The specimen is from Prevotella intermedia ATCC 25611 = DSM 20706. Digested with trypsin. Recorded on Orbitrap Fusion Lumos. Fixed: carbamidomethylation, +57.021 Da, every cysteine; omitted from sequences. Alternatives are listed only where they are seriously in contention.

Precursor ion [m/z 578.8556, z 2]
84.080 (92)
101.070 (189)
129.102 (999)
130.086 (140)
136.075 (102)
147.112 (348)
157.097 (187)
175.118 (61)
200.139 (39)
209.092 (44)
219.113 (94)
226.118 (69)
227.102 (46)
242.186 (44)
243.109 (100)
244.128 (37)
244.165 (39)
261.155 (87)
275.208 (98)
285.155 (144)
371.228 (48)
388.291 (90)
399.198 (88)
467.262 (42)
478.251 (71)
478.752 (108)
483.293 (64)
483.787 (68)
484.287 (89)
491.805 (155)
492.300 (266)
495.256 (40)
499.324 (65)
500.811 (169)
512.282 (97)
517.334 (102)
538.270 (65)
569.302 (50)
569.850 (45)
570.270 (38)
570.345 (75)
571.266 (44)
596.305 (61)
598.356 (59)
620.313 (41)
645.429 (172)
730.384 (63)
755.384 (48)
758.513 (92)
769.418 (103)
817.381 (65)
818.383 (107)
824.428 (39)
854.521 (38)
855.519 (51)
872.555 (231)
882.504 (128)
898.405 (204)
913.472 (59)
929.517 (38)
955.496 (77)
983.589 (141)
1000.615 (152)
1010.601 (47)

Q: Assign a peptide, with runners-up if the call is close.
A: GVQNIKELKK (99%)

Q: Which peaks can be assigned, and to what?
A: {"147.112": "y1", "275.208": "y2", "388.291": "y3", "517.334": "y4", "645.429": "y5", "758.513": "y6", "872.555": "y7", "1000.615": "y8", "500.811": "y8^2", "157.097": "b2", "285.155": "b3", "399.198": "b4", "512.282": "b5", "769.418": "b7", "882.504": "b8", "1010.601": "b9", "130.086": "y1-17", "499.324": "y4-18", "983.589": "y8-17", "491.805": "y8-18^2", "492.300": "y8-17^2", "495.256": "b5-17", "129.102": "a2", "484.287": "a5", "569.850": "prec-18^2", "570.345": "prec-17^2", "242.186": "int IK", "243.109": "int QN", "371.228": "int IKE", "84.080": "imm. K-17", "101.070": "imm. Q"}

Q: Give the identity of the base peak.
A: m/z: 129.102 | Ion: a2 | Description: the first 2 residues (GV), charge 1+, minus CO

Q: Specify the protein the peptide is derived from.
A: Hemin-binding protein (PIOMA14_I_1548, A0A0S3UKL2), residues 346 to 355 (shared; other genes: 7).

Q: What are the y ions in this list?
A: y1, y2, y3, y4, y5, y6, y7 and y8.